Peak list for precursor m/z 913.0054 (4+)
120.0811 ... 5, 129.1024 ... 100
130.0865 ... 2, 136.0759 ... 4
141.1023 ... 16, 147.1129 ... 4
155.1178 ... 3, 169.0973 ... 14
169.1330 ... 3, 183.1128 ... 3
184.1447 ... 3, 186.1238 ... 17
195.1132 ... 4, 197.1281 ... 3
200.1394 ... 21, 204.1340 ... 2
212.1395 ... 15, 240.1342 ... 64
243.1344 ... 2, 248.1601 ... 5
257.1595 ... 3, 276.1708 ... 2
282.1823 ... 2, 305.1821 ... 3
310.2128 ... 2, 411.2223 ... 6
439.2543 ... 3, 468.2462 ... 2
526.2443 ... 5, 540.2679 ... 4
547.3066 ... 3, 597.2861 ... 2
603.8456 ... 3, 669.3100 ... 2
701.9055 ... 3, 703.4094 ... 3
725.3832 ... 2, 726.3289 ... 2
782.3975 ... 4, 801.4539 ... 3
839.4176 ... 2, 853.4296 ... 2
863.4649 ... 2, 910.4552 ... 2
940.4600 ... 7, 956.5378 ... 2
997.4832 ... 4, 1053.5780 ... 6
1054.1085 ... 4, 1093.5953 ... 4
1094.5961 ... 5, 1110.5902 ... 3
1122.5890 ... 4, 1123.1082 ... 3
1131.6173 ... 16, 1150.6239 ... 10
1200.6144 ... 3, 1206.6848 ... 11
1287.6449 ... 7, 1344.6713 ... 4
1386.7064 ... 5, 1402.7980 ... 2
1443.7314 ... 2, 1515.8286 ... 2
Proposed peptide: unidentified
Precursor neutral mass: 3647.992 Da

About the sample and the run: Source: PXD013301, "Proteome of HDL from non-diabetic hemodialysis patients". The sample under study is from Homo sapiens. Experimental condition: material: HDL from plasma; clinical group: hemodialysis, non-diabetic. Digestion was done with trypsin. Instrument | Q Exactive.